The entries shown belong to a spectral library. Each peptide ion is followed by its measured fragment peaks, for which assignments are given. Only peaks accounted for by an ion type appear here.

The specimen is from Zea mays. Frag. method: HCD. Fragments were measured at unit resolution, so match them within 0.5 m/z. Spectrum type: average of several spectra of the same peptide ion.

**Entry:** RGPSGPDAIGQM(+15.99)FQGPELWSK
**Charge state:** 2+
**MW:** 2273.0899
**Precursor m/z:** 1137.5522
(130.09,19) "y1-17"
(147.14,20) "y1"
(159.12,18) "imm(W)"
(234.18,26) "y2"
(420.28,59) "y3"
(533.26,28) "y4"
(667.37,100) "b7"
(668.35,26) "b7 M+1"
(738.35,18) "b8"
(759.53,24) "y6"
(816.46,47) "y7"
(817.59,20) "y7 M+1"
(823.64,22) "a9"
(851.52,59) "b9"
(852.49,27) "b9 M+1"
(871.59,29) "b17^2+"
(908.54,25) "b10"
(1036.59,43) "b11"
(1091.65,25) "y9"
(1128.94,51) "p-18^2+"
(1458.80,35) "b14"
(1459.79,30) "b14 M+1"
(1515.79,19) "b15"
ID confidence: 0.99

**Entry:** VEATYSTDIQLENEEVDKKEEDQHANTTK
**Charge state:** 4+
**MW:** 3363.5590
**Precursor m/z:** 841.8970
(136.00,26) "imm(Y)"
(229.18,47) "b2"
(383.29,26) "b4-18"
(534.37,21) "y5"
(782.45,17) "y7-17"
(822.28,10) "y14^2+"
(934.85,15) "y24^3+"
(989.14,42) "y25^3+"
(1008.29,73) "y17^2+"
(1072.76,100) "y18^2+"
(1129.36,84) "y19^2+"
(1172.57,8) "y10"
(1193.37,70) "y20^2+"
(1307.55,56) "y22^2+"
(1357.89,42) "y23^2+"
(1401.56,18) "y24^2+"
(1428.79,7) "y12"
ID confidence: 0.99